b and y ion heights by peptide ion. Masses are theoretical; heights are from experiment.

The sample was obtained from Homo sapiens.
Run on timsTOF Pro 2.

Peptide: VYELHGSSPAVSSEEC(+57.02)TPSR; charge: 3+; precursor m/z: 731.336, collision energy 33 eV
359.204: 521 y(3)+
392.182: 592 b(3)+
460.251: 229 y(4)+
483.203: 999 y(8)++
485.735: 568 b(9)++
521.254: 373 b(10)++
570.788: 367 b(11)++
576.253: 501 y(10)++
614.304: 434 b(12)++
620.282: 434 y(5)+
642.325: 394 b(5)+
699.346: 326 b(6)+
747.330: 555 y(14)++
749.325: 434 y(6)+
786.378: 262 b(7)+
786.862: 414 b(15)++
873.410: 34 b(8)+
878.367: 404 y(7)+
965.399: 370 y(8)+
965.434: 168 y(18)++
1041.500: 242 b(10)+
1052.431: 582 y(9)+
1140.568: 346 b(11)+
1151.500: 303 y(10)+
1227.600: 172 b(12)+
1314.632: 289 b(13)+

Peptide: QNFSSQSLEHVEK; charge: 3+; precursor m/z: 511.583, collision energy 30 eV
276.155: 437 y(2)+
375.224: 999 y(3)+
390.177: 353 b(3)+
421.224: 440 y(7)++
477.209: 255 b(4)+
512.283: 478 y(4)+
528.770: 817 y(9)++
564.241: 475 b(5)+
572.286: 380 y(10)++
641.325: 239 y(5)+
692.300: 402 b(6)+
754.409: 269 y(6)+
779.332: 312 b(7)+
841.441: 315 y(7)+
969.500: 247 y(8)+
1056.532: 318 y(9)+
1143.564: 288 y(10)+

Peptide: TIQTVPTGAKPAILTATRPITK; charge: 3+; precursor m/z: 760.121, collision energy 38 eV
343.198: 515 b(3)+
444.245: 120 b(4)+
444.269: 875 y(8)++
500.811: 608 y(9)++
543.314: 595 b(5)+
583.332: 506 b(12)++
614.398: 541 y(5)+
715.446: 417 y(6)+
786.483: 750 y(7)+
868.525: 750 y(17)++
887.531: 573 y(8)+
918.059: 684 y(18)++
959.560: 284 b(19)++
968.583: 404 y(19)++
1000.615: 182 y(9)+
1032.612: 999 y(20)++
1281.789: 302 y(12)+

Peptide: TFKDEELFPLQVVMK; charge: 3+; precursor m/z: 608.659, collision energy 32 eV
377.222: 999 y(3)+
476.290: 402 y(4)+
604.349: 500 y(5)+
717.433: 345 y(6)+
750.330: 716 b(6)+
814.486: 525 y(7)+
863.415: 577 b(7)+
961.554: 407 y(8)+

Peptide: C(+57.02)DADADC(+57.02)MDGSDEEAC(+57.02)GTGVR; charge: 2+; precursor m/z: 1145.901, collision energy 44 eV
276.065: 369 b(2)+
462.129: 684 b(4)+
489.278: 755 y(5)+
533.166: 364 b(5)+
648.193: 765 b(6)+
649.309: 695 y(6)+
720.346: 706 y(7)+
808.224: 999 b(7)+
1093.458: 358 y(10)+
1180.490: 467 y(11)+
1198.345: 337 b(11)+
1237.511: 358 y(12)+

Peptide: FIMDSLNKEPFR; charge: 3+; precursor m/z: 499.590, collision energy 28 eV
419.240: 485 y(3)+
495.772: 455 y(8)++
548.283: 502 y(4)+
553.285: 310 y(9)++
618.806: 999 y(10)++
675.348: 347 y(11)++
676.378: 237 y(5)+
790.421: 92 y(6)+
903.505: 177 y(7)+

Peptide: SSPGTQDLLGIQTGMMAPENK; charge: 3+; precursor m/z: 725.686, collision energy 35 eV
390.198: 573 y(3)+
487.251: 578 y(4)+
489.723: 710 y(9)++
558.288: 600 y(5)+
638.805: 999 y(12)++
673.279: 486 b(7)+
689.329: 371 y(6)+
786.363: 344 b(8)+
820.369: 596 y(7)+
877.391: 417 y(8)+
899.447: 481 b(9)+
956.468: 463 b(10)+
978.438: 422 y(9)+
1069.552: 536 b(11)+
1106.497: 362 y(10)+

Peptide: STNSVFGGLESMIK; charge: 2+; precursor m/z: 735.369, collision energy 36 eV
390.162: 573 b(4)+
391.237: 405 y(3)+
478.269: 771 y(4)+
489.230: 232 b(5)+
607.312: 341 y(5)+
636.299: 228 b(6)+
720.396: 274 y(6)+
750.342: 438 b(8)+
777.417: 927 y(7)+
834.439: 696 y(8)+
981.507: 999 y(9)+
992.468: 299 b(10)+
1080.576: 451 y(10)+

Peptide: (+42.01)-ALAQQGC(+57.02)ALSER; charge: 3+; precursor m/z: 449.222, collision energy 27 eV
304.162: 839 y(2)+
368.176: 988 y(6)++
524.746: 999 y(9)++
554.293: 795 b(5)+
560.264: 331 y(10)++

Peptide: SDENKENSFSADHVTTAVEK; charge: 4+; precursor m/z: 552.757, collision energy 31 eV
276.155: 654 y(2)+
375.224: 212 y(3)+
442.745: 800 y(8)++
535.777: 526 y(10)++
579.293: 999 y(11)++
648.356: 986 y(6)+
652.828: 438 y(12)++
696.344: 712 y(13)++
747.425: 610 y(7)+
753.365: 296 y(14)++
817.886: 672 y(15)++
904.364: 632 b(8)+
1070.548: 150 y(10)+
1157.580: 672 y(11)+

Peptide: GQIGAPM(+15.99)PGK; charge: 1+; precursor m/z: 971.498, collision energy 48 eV
301.187: 808 y(3)+
545.275: 906 y(5)+
671.318: 684 b(7)+
673.334: 999 y(7)+
786.418: 968 y(8)+

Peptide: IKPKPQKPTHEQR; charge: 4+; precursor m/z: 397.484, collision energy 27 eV
560.797: 999 y(9)++
569.279: 231 y(4)+
670.327: 347 y(5)+
767.379: 226 y(6)+
895.474: 182 y(7)+
1120.586: 88 y(9)+